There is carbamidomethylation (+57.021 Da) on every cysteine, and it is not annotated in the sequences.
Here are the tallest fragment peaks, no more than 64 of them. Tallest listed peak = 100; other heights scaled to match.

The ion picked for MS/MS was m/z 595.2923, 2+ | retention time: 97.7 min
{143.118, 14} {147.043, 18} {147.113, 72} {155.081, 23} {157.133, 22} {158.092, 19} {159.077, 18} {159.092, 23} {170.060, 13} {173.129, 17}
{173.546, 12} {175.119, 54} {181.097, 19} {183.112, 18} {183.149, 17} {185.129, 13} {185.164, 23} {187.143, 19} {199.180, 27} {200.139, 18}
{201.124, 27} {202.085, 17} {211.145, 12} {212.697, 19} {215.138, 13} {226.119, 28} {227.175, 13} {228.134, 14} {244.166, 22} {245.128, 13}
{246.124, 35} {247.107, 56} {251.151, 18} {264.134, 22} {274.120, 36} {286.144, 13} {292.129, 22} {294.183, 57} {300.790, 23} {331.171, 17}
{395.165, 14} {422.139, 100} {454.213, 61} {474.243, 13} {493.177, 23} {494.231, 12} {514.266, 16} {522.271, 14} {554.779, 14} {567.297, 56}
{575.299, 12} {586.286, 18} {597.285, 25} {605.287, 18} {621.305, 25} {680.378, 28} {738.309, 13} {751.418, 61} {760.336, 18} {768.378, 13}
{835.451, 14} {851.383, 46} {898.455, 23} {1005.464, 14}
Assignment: QYM(ox)ALLCFK
How sure: 99%
Competing matches: none found
Mods: oxidation on M3
Molecular formula: C54H84N12O14S2
Monoisotopic mass: 1188.5671 Da
Order taken from the database: Q1-Y2
Fragment annotation:
147.113,y1
264.134,a2
274.120,b2-H2O
292.129,b2
294.183,y2
422.139,b3-NH3
454.213,y3
493.177,b4-NH3
567.297,y4
586.286,parent-H2O²⁺
680.378,y5
751.418,y6
898.455,y7

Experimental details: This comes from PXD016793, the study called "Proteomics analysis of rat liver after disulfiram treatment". Species sampled: Rattus norvegicus. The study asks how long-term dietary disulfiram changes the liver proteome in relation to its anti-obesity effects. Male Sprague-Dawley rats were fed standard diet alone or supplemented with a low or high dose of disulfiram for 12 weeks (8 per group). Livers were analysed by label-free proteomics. Sample conditions: strain: Sprague-Dawley; material: liver; treatment: none (standard diet alone); dose: 0 mg/kg body weight; medium: standard diet; time: 12 weeks. The enzyme used for digestion was trypsin. The peptide ions were fragmented by HCD; the mass spectrometer was Q Exactive.